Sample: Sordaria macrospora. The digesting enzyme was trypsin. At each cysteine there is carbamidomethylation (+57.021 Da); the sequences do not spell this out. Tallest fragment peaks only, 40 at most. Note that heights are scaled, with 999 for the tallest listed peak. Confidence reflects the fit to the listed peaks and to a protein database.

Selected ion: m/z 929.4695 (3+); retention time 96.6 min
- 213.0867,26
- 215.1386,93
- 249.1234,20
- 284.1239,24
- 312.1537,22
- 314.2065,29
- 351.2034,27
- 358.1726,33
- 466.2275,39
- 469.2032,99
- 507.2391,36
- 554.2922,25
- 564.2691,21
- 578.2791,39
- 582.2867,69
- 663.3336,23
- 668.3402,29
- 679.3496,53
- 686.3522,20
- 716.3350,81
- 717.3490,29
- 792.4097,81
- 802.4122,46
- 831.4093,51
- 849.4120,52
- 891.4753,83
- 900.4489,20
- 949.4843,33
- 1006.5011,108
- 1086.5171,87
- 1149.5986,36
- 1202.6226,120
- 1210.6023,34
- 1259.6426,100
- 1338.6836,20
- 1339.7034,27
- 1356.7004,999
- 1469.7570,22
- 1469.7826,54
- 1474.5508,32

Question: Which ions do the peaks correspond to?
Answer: int PD = 213.0867, b2+ = 215.1386, int PDA = 284.1239, int PVD = 312.1537, b3+ = 314.2065, int PGPV = 351.2034, int PGPVD = 466.2275, int PDAGQ = 469.2032, y5+ = 507.2391, y6+ = 578.2791, int PDAGQL = 582.2867, b6-H2O+ = 668.3402, b6+ = 686.3522, y8+ = 792.4097, b7-H2O+ = 831.4093, b7+ = 849.4120, y9+ = 891.4753, y10+ = 1006.5011, y12+ = 1202.6226, y13+ = 1259.6426, y14-H2O+ = 1338.6836, y14+ = 1356.7004, y15+ = 1469.7826

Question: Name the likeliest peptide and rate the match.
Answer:
* TLVWDAYPDAGQLPGPVDVLTAGTSDK (0.99)